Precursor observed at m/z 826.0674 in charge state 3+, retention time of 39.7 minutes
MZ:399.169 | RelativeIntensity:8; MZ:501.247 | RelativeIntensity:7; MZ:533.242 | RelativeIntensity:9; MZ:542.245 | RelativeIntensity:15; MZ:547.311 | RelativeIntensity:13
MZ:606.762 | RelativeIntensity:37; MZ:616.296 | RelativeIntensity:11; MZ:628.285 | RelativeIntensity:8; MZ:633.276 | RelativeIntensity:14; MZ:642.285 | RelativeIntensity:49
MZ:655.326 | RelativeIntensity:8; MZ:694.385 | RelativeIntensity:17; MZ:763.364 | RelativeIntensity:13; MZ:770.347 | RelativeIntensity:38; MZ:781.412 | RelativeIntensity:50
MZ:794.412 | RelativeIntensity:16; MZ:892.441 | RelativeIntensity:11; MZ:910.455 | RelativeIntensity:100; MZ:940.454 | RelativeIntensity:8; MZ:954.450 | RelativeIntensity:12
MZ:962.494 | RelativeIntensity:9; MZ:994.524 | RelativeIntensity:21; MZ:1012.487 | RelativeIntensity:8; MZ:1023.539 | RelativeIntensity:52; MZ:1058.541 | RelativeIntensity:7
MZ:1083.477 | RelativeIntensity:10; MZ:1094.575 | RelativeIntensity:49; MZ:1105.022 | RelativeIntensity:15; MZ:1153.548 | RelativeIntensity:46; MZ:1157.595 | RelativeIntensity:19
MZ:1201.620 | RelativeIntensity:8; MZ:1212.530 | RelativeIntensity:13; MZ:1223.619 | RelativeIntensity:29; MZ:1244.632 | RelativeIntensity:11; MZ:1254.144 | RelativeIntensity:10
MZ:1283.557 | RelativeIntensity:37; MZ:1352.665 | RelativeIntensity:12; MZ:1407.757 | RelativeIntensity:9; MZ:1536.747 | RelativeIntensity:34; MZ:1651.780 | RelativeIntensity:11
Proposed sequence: GIPWDKQDPSEEAIESFSAELK, 99%
Calculated mass: 2475.1805 Da | Error: -0.1 ppm | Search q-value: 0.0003
Interpreted peaks:
MZ:399.169 | RelativeIntensity:8 | assignment:internal PWD; MZ:501.247 | RelativeIntensity:7 | assignment:?; MZ:533.242 | RelativeIntensity:9 | assignment:?; MZ:542.245 | RelativeIntensity:15 | assignment:?; MZ:547.311 | RelativeIntensity:13 | assignment:y5
MZ:606.762 | RelativeIntensity:37 | assignment:?; MZ:616.296 | RelativeIntensity:11 | assignment:?; MZ:628.285 | RelativeIntensity:8 | assignment:?; MZ:633.276 | RelativeIntensity:14 | assignment:?; MZ:642.285 | RelativeIntensity:49 | assignment:?
MZ:655.326 | RelativeIntensity:8 | assignment:internal PWDKQ; MZ:694.385 | RelativeIntensity:17 | assignment:y6; MZ:763.364 | RelativeIntensity:13 | assignment:?; MZ:770.347 | RelativeIntensity:38 | assignment:internal PWDKQD; MZ:781.412 | RelativeIntensity:50 | assignment:y7
MZ:794.412 | RelativeIntensity:16 | assignment:?; MZ:892.441 | RelativeIntensity:11 | assignment:y8-18; MZ:910.455 | RelativeIntensity:100 | assignment:y8; MZ:940.454 | RelativeIntensity:8 | assignment:b8; MZ:954.450 | RelativeIntensity:12 | assignment:?
MZ:962.494 | RelativeIntensity:9 | assignment:?; MZ:994.524 | RelativeIntensity:21 | assignment:?; MZ:1012.487 | RelativeIntensity:8 | assignment:?; MZ:1023.539 | RelativeIntensity:52 | assignment:y9; MZ:1058.541 | RelativeIntensity:7 | assignment:?
MZ:1083.477 | RelativeIntensity:10 | assignment:?; MZ:1094.575 | RelativeIntensity:49 | assignment:y10; MZ:1105.022 | RelativeIntensity:15 | assignment:y19^2; MZ:1153.548 | RelativeIntensity:46 | assignment:y20^2; MZ:1157.595 | RelativeIntensity:19 | assignment:?
MZ:1201.620 | RelativeIntensity:8 | assignment:?; MZ:1212.530 | RelativeIntensity:13 | assignment:?; MZ:1223.619 | RelativeIntensity:29 | assignment:y11; MZ:1244.632 | RelativeIntensity:11 | assignment:?; MZ:1254.144 | RelativeIntensity:10 | assignment:?
MZ:1283.557 | RelativeIntensity:37 | assignment:?; MZ:1352.665 | RelativeIntensity:12 | assignment:y12; MZ:1407.757 | RelativeIntensity:9 | assignment:?; MZ:1536.747 | RelativeIntensity:34 | assignment:y14; MZ:1651.780 | RelativeIntensity:11 | assignment:y15

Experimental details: Sample from Arabidopsis thaliana. The sample: material: rosette leaf, StrepTactin affinity eluate. Enzyme used for proteolysis: trypsin. Tandem mass spectra were obtained on Q Exactive.